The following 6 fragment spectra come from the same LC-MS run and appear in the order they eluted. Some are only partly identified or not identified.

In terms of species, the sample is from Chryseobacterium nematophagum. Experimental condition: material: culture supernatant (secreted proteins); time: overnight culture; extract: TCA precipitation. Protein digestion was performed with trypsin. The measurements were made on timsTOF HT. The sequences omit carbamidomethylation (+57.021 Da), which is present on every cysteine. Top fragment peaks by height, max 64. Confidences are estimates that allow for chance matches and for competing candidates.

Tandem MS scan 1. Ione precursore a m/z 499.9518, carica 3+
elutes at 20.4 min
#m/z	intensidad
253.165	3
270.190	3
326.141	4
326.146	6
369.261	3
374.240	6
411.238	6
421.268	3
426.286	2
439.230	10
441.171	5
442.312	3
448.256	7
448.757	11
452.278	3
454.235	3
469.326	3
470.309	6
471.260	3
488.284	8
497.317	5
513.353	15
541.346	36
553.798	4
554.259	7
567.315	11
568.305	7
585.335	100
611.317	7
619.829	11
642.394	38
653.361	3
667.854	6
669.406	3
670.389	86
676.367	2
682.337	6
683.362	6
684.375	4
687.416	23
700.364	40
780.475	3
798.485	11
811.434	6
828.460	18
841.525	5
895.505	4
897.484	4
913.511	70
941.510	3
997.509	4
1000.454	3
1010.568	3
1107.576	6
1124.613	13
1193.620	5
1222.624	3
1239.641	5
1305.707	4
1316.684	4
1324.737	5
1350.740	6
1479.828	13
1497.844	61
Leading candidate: IRVTAEKDPNNLK
Probability: 0.99
Molecular formula: C64H112N20O21
Precursor mass error: +1.7 ppm
Cleavages seen: 11 of 12
Peak identities:
mz,ion
253.165,b(2)-NH3
270.190,b(2)
326.146,PNN internal
369.261,b(3)
374.240,y(3)
439.230,PNNL internal
441.171,DPNN internal
442.312,a(4)
448.256,b(8)-H2O^2
470.309,b(4)
471.260,y(4)-NH3
488.284,y(4)
513.353,a(5)
541.346,b(5)
553.798,b(10)-H2O^2
568.305,y(5)-NH3
585.335,y(5)
611.317,b(11)-NH3^2
619.829,b(11)^2
642.394,a(6)
653.361,b(6)-NH3
667.854,b(12)-NH3^2
670.389,b(6)
676.367,b(12)^2
684.375,y(12)-NH3^2
700.364,y(6)
780.475,b(7)-H2O
798.485,b(7)
811.434,y(7)-NH3
828.460,y(7)
895.505,b(8)-H2O
913.511,b(8)
1010.568,b(9)
1107.576,b(10)-NH3
1124.613,b(10)
1497.844,precursor

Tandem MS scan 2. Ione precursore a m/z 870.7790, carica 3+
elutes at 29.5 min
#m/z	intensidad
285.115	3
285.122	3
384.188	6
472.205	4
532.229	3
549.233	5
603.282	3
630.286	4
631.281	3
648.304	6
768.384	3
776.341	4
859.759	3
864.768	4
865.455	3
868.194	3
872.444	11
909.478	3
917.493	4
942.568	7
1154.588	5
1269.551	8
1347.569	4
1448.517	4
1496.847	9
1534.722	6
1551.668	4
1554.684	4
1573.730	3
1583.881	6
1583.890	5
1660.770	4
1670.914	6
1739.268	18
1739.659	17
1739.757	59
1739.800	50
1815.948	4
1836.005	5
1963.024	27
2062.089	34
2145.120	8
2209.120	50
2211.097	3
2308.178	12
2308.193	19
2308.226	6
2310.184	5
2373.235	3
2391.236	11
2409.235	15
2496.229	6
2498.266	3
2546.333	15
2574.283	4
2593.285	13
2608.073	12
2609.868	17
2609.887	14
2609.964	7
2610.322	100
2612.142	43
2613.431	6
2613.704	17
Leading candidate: NSTVM[Oxidation]VEYSSPNTNKPLHLGHIR
Probability: 0.99
Molecular formula: C112H180N34O36S
Precursor mass error: +5.0 ppm
Cleavages seen: 10 of 22
Peak identities:
mz,ion
285.122,b(3)-H2O
384.188,b(4)-H2O
549.233,b(5)
630.286,b(6)-H2O
631.281,b(6)-NH3
648.304,b(6)
864.768,precursor-H2O^3
917.493,y(16)^2
942.568,y(8)
1496.847,y(13)
1583.881,y(14)
1670.914,y(15)
1963.024,y(17)
2062.089,y(18)
2145.120,y(19)-CH4SO
2209.120,y(19)
2308.193,y(20)
2391.236,y(21)-H2O
2409.235,y(21)
2610.322,precursor

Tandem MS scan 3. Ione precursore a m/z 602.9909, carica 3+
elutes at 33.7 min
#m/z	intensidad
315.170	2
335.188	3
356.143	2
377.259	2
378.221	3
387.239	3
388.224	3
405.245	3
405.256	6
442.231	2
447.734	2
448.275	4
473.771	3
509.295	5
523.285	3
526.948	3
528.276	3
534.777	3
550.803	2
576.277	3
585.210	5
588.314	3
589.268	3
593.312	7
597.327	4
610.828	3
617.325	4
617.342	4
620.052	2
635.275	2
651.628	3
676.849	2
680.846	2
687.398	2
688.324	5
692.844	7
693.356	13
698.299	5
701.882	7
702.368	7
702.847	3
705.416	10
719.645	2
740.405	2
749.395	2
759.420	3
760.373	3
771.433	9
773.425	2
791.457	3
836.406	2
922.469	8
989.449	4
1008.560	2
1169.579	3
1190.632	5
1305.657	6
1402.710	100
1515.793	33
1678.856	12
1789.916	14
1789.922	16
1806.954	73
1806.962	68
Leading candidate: KYIPDEDQLKELTSK
Probability: 0.99
Molecular formula: C80H131N19O28
Precursor mass error: +5.4 ppm
Cleavages seen: 9 of 14
Peak identities:
mz,ion
335.188,y(3)
377.259,a(3)
387.239,b(3)-H2O
388.224,b(3)-NH3
405.245,b(3)
448.275,y(4)
617.325,b(5)
687.398,y(6)-H2O
692.844,y(12)-H2O^2
693.356,y(12)-NH3^2
698.299,PDEDQL internal
705.416,y(6)
749.395,y(13)-H2O^2
989.449,b(8)
1190.632,y(10)
1305.657,y(11)
1402.710,y(12)
1515.793,y(13)
1678.856,y(14)
1806.954,precursor

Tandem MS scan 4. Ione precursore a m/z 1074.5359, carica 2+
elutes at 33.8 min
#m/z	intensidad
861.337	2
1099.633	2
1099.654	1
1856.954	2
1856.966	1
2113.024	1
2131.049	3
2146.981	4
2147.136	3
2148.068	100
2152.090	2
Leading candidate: YQYENYSTPNSATQLLKK
Probability: 0.60
Peak identities:
mz,ion
861.337,b(6)
1099.654,y(10)
1856.954,y(16)
2148.068,precursor

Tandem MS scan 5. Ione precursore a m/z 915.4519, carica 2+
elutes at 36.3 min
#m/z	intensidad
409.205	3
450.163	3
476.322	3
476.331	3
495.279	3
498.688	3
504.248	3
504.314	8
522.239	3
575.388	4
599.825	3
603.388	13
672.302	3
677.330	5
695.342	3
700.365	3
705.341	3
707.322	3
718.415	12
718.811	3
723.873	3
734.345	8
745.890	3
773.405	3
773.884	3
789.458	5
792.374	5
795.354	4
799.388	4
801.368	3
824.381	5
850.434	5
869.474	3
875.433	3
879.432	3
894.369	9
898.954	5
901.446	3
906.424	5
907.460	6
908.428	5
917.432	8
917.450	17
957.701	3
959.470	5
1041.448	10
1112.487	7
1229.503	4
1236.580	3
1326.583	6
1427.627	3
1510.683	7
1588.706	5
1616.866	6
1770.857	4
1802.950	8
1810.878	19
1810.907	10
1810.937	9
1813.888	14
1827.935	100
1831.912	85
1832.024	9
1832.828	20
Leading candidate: KIYVVDAFCGTNADTR
Probability: 0.98
Molecular formula: C79H124N22O26S
Precursor mass error: +6.3 ppm
Cleavages seen: 8 of 15
Peak identities:
mz,ion
476.322,a(4)
504.314,b(4)
603.388,b(5)
677.330,y(6)
718.415,b(6)
734.345,y(7)
789.458,b(7)
894.369,y(8)
1041.448,y(9)
1112.487,y(10)
1326.583,y(12)
1588.706,y(14)

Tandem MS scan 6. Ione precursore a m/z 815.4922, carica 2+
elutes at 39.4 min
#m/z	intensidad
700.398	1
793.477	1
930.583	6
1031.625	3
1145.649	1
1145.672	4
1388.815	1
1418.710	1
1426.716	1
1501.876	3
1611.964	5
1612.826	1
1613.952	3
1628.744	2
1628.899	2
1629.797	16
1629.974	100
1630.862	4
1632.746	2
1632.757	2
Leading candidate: KIDKNTPIIFLTAR
Probability: 0.90
Molecular formula: C75H128N20O20
Precursor mass error: +5.2 ppm
Cleavages seen: 5 of 13
Peak identities:
mz,ion
700.398,b(6)
930.583,y(8)
1031.625,y(9)
1145.672,y(10)
1388.815,y(12)
1501.876,y(13)
1629.974,precursor